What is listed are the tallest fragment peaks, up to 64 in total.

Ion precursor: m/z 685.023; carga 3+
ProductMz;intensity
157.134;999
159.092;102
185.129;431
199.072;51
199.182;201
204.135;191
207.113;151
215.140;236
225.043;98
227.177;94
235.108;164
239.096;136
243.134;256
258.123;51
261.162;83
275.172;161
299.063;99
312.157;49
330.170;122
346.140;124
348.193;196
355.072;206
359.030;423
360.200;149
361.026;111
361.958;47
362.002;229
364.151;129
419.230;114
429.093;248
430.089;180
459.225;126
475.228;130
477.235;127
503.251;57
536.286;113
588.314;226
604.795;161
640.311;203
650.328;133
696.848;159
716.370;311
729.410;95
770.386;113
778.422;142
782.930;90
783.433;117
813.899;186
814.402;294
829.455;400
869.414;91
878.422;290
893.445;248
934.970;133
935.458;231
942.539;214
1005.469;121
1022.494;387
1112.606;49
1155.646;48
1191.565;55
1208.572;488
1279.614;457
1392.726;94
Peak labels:
204.135 y2 +GK
275.172 y3 +A
536.286 y6 +GGF
650.328 y7 +N
778.422 y8 +K
893.445 y9 +D
1022.494 y10 +E
1208.572 y11 +W
604.795 y11^2+
1279.614 y12 +A
640.311 y12^2+
696.848 y13^2+ +L
770.386 y14^2+ +F
813.899 y15^2+ +S
878.422 y16^2+ +E
934.970 y17^2+ +I
185.129 b2 +AI
1005.469 y10-NH3
869.414 y16-H2O^2+
157.134 a2
207.113 int SF-CO
215.140 int IE-CO
235.108 int SF
243.134 int IE
258.123 int AW
261.162 int FL
312.157 int IES-H2O
330.170 int IES
346.140 int ESF-H2O
348.193 int SFL
364.151 int ESF
419.230 int SFLA
477.235 int IESF
159.092 W immonium
814.402 y15^2+ iso1
First choice: AIIESFLAWEDKNGGFAGK (99%)
PTMs: none; Formula: C95H141N23O28; Calculated monoisotopic mass: 2052.0316 Da; Matched intensity: 62%; Cleavages seen: 14 of 18; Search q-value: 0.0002; Species: Dictyostelium discoideum; Observed mass: 2052.047 Da; Order not fixed by the main ion series: A1-I2, G14-F16, G18-K19
Another precursor seems to contribute: ILTATVDNANVLLQIDNAR, 3+, precursor 685.38. Ions: b2 227.177, y3 360.200, y4 475.228, y5 588.314, y6 716.370, y7 829.455, y8 942.539, y10 1155.646

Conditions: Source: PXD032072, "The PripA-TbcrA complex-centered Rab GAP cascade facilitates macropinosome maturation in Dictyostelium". Taxon: Dictyostelium discoideum. The proteins had been digested by trypsin. Instrument = Q Exactive; fragmentation = HCD.